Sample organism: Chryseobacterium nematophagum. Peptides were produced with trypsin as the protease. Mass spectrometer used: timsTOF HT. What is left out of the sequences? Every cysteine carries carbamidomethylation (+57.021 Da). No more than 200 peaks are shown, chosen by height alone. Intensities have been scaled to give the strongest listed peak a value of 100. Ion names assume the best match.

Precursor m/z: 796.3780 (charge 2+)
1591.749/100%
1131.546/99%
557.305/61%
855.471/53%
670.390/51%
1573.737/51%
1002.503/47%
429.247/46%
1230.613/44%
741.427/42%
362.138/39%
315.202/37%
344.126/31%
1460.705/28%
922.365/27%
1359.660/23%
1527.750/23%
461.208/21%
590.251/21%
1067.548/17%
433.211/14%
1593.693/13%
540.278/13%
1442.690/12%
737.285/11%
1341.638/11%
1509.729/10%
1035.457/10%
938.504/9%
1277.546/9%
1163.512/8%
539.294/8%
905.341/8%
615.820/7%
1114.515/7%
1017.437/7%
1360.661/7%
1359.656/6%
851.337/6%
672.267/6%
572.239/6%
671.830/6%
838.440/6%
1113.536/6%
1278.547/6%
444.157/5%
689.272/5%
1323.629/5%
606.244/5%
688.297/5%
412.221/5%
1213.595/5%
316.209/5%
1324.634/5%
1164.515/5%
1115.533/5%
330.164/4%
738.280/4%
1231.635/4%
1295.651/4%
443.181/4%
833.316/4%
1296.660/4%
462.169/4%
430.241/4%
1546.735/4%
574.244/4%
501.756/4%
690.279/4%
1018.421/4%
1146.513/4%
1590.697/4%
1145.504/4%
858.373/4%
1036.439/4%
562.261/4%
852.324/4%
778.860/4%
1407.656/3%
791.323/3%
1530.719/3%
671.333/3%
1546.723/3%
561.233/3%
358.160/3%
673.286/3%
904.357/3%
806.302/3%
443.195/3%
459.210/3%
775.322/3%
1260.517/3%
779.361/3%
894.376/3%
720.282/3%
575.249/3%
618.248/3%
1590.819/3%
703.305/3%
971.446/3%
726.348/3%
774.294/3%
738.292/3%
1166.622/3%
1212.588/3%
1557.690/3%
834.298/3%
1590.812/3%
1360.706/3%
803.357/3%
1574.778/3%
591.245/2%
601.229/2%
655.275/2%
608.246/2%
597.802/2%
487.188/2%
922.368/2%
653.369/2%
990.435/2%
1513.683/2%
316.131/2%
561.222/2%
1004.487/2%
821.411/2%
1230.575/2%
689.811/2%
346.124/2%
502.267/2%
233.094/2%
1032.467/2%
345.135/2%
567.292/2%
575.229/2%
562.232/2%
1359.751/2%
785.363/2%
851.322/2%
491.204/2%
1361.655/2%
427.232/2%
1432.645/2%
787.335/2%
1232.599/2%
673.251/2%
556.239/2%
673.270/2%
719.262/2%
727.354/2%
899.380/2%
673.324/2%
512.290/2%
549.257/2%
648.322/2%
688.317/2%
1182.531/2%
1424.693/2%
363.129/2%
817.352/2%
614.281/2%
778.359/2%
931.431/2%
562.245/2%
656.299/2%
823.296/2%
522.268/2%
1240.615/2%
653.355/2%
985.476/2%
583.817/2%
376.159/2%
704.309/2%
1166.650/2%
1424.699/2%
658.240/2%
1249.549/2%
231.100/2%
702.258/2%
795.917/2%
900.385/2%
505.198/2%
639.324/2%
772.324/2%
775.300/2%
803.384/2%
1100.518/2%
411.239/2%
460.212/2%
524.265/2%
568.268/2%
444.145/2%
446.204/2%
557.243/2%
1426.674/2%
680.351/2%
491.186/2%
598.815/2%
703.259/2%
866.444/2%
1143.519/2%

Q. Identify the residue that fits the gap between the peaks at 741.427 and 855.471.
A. Spacing 114.044 -> asparagine (N), residue mass 114.043.

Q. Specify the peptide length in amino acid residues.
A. Residue count: 14.

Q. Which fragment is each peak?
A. 315.20 y3, 429.25 y4, 557.31 y5, 670.39 y6, 741.43 y7, 855.47 y8, 1002.50 y9, 501.76 y9++, 1131.55 y10, 1230.61 y11, 1359.66 y12, 1460.71 y13, 233.09 b2, 362.14 b3, 461.21 b4, 590.25 b5, 737.29 b6, 851.34 b7, 922.37 b8, 1035.46 b9, 1163.51 b10, 1277.55 b11, 411.24 y4-H2O, 412.22 y4-NH3, 540.28 y5-NH3, 653.37 y6-NH3, 838.44 y8-NH3, 938.50 y9-CH4SO, 985.48 y9-NH3, 1067.55 y10-CH4SO, 1113.54 y10-H2O, 1114.52 y10-NH3, 1166.62 y11-CH4SO, 1213.60 y11-NH3, 1341.64 y12-H2O, 671.33 y12-H2O++, 1442.69 y13-H2O, 344.13 b3-H2O, 443.20 b4-H2O, 572.24 b5-H2O, 673.29 b6-CH4SO, 787.34 b7-CH4SO, 833.32 b7-H2O, 834.30 b7-NH3, 858.37 b8-CH4SO, 904.36 b8-H2O, 905.34 b8-NH3, 971.45 b9-CH4SO, 1017.44 b9-H2O, 1018.42 b9-NH3, 1145.50 b10-H2O, 1260.52 b11-NH3, 433.21 a4, 894.38 a8, 1249.55 a11, 1591.75 prec, 231.10 internal TE, 330.16 internal TEV, 358.16 internal EVE, 427.23 internal NAIQ, 446.20 internal M[Oxidation]NAI, 459.21 internal TEVE, 462.17 internal EM[Oxidation]NA, 505.20 internal EVEM[Oxidation], 460.21 internal TEVE isotope, 738.29 b6 isotope, 1146.51 b10-H2O isotope, 1164.52 b10 isotope, 1278.55 b11 isotope, 1360.66 y12 isotope, 1361.66 y12 2nd isotope

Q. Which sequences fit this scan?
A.
1) MTEVEM[Oxidation]NAIQNPAK (confidence 99%)

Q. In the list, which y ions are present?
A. y3, y4, y5, y6, y7, y8, y9, y10, y11, y12 and y13.

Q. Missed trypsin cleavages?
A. No.

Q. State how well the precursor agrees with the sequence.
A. Taking 796.3764 as the calculated m/z, the error equals +2.1 ppm.

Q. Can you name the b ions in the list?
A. b2, b3, b4, b5, b6, b7, b8, b9, b10 and b11.